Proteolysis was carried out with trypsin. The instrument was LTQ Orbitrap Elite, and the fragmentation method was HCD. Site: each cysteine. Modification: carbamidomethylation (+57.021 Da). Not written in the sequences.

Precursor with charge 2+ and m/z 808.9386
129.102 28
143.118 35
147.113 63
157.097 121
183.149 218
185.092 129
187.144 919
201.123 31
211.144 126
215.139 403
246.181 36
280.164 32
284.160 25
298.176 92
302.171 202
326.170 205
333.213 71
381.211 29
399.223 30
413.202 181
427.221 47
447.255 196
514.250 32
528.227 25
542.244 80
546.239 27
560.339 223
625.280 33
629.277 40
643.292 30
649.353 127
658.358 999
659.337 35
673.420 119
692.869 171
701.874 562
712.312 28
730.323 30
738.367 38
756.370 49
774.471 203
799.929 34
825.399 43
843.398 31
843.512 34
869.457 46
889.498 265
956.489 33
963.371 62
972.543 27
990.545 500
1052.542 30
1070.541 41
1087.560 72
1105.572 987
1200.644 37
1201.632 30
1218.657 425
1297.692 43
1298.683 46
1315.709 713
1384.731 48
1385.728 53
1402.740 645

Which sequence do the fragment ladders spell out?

Precursor record: m/z 808.9386 | charge 2+ | neutral mass 1615.863 Da.

The y ions, taken from the C-terminus, build up from water plus a proton (19.018):
y1 147.113: +128.095 = K
y2 246.181: +99.068 = V
y3 333.213: +87.032 = S
y4 447.255: +114.042 = N
y5 560.339: +113.084 = L/I
y6 673.420: +113.081 = L/I
y7 774.471: +101.051 = T
y8 889.498: +115.027 = D
y9 990.545: +101.047 = T
y10 1105.572: +115.027 = D
y11 1218.657: +113.085 = L/I
y12 1315.709: +97.052 = P
y13 1402.740: +87.031 = S
Step from the last y ion to MH+: 214.13 = perhaps L/I + T (order unknown)

Take a proton (1.007) as the start and read the b series from the N-terminus:
b2 215.139: +214.132 = perhaps L/I + T (order unknown)
b3 302.171: +87.032 = S
b4 399.223: +97.052 = P

From these steps alone: <gap 214.132>SPLDTDTLLNSVK. L is written for L/I.

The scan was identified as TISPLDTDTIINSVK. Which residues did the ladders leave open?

- TI: calculated 214.132, observed 214.132
The peptide's calculated mass is 1615.867 Da.

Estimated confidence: high, 99%
Assigned peaks:
658.358 y_12 2+
1105.572 y_10
187.144 a_2
1315.709 y_12
1402.740 y_13
701.874 y_13 2+
990.545 y_9
1218.657 y_11
215.139 b_2
889.498 y_8
560.339 y_5
183.149 int. PL-CO
326.170 int. PLD
774.471 y_7
302.171 b_3
447.255 y_4
413.202 int. SPLD
692.869 y_13-H2O 2+
185.092 int. SP
649.353 y_12-H2O 2+
211.144 int. PL
157.097 int. SP-CO
673.420 y_6
298.176 int. ISP
542.244 int. PLDTD
1087.560 y_10-H2O
333.213 y_3
147.113 y_1
1385.728 y_13-H2O isotope
1384.731 y_13-H2O
427.221 int. PLDT
1298.683 y_12-NH3
825.399 b_8-H2O
1297.692 y_12-H2O
1200.644 y_11-H2O
246.181 y_2
799.929 precursor-H2O 2+
280.164 int. ISP-H2O
201.123 int. IS
643.292 int. PLDTDT
1201.632 y_11-NH3
399.223 b_4
381.211 b_4-H2O
129.102 y_1-H2O
972.543 y_9-H2O
284.160 b_3-H2O